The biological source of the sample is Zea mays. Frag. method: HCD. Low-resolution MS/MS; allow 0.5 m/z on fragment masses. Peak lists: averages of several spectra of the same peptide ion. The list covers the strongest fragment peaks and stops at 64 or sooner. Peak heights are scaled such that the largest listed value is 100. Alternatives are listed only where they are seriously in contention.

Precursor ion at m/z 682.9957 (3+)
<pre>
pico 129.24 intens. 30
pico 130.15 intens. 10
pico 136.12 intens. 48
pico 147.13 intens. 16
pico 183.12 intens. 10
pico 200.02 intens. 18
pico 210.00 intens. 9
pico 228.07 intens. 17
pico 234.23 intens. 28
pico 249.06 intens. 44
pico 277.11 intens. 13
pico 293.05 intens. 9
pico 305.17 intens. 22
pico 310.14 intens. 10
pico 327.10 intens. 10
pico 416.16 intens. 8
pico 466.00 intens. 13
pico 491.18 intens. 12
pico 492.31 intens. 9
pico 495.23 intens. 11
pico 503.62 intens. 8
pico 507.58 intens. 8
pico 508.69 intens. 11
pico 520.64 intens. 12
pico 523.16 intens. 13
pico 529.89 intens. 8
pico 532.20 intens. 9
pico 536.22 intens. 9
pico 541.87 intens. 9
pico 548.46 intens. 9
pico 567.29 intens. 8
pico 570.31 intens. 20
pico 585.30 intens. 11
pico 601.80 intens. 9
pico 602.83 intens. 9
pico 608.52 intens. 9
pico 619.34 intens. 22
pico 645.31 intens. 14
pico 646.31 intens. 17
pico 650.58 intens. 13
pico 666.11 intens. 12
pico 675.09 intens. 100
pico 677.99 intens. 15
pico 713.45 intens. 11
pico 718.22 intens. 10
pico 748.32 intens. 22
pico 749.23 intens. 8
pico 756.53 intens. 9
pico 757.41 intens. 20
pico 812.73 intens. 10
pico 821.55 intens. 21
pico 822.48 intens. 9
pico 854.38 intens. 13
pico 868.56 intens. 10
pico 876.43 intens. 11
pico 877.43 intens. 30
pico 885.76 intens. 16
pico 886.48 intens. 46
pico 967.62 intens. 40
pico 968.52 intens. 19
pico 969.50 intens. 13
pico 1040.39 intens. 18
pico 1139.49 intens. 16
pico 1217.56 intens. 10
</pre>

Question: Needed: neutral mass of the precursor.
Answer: Using (m/z − 1.00728) × 3, the mass is 2045.965 Da.

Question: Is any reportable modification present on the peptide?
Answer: No reportable modification.

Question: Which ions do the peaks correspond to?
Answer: Imm-Y (136.12); a2 (249.06); y17++ (967.62); y2 (234.23); y6 (619.34); y3 (305.17); y7 (748.32); y15++ (821.55); y1 (147.13); y12++ (677.99); b2 (277.11); b11++ (650.58); y5 (491.18); y8 (876.43); y9++ (495.23); y13++ (713.45); y6++ (310.14); y11 (1217.56); b7++ or y4-H2O (416.16); y7 isotope (749.23); b9++ (529.89)

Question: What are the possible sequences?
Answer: IYEESAHNNLKEQGEASK [very strong, 99%]

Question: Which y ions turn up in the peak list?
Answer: y1, y2, y3, y5, y6, y7, y8, y9, y11, y12, y13, y15 and y17.